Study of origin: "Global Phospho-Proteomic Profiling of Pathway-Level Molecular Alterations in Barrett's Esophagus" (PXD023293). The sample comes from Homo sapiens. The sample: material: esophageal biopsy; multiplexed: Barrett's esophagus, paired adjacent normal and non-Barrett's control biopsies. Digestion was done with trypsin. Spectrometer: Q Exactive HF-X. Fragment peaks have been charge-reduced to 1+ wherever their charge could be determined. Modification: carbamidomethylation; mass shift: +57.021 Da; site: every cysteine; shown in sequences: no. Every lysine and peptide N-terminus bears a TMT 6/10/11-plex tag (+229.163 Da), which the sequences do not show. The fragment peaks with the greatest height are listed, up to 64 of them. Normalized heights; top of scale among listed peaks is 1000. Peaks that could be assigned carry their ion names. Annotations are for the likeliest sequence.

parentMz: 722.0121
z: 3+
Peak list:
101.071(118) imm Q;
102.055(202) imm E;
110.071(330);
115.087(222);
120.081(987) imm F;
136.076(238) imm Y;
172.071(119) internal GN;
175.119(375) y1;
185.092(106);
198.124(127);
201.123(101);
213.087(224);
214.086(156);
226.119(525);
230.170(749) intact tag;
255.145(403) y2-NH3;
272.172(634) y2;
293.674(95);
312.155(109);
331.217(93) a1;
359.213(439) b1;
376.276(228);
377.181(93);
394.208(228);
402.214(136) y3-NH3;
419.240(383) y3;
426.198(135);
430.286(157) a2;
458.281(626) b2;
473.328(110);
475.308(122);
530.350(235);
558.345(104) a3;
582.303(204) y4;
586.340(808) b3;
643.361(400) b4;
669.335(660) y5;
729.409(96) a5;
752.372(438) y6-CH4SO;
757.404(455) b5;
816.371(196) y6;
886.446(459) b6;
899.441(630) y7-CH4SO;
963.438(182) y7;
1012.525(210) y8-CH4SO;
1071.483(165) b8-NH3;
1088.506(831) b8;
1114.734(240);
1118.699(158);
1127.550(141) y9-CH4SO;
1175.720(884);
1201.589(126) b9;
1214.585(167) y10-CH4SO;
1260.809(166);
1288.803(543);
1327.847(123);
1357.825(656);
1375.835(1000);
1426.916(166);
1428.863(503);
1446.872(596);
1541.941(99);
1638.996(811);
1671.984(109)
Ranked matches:
1. EVQGNESDLFM[Oxidation]SYFPR (prob. 99%)
Mods: oxidation on M11
Formula: C93[13C]4H143N22[15N]O31S
Theoretical neutral mass: 2163.0146 Da
Error: -0.0 ppm
Matched intensity: 56%
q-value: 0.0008